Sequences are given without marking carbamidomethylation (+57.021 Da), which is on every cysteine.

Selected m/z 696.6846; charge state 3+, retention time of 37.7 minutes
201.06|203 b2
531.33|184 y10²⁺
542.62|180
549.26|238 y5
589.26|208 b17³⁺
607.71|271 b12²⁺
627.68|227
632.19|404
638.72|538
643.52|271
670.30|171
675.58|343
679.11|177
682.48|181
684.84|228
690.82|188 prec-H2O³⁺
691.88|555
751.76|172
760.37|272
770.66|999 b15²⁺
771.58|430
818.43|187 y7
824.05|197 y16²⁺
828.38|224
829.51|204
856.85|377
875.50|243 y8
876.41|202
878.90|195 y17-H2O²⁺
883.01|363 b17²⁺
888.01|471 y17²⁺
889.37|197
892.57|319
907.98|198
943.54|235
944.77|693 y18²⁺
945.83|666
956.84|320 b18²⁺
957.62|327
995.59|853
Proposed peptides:
* VTLQKPGESSGEGLRPQM(+15.99)AS, probability 0.99
Modified residues: oxidation on M18; Calculated monoisotopic mass: 2087.0317 Da; Precursor mass error: +0.1 ppm; Bond coverage: 9 of 19; Protein: Mediator of RNA polymerase II transcription subunit 1 (MED1, Q15648); Species: Homo sapiens; Precursor neutral mass: 2087.032 Da; Order not shown by the fragments: V1-T2, K5-S10, G11-E12, L14-R15, P16-Q17, A19-S20

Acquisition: Origin (species): Homo sapiens. Experimental condition: strain: HEK293 Flp-In T-REx; material: centrosome-nucleus complexes; extract: streptavidin pull-down (BioID). Proteolysis was carried out with trypsin. Fragmentation: CID; instrument: Orbitrap Fusion. Expect fragment mass errors of up to 0.5 m/z.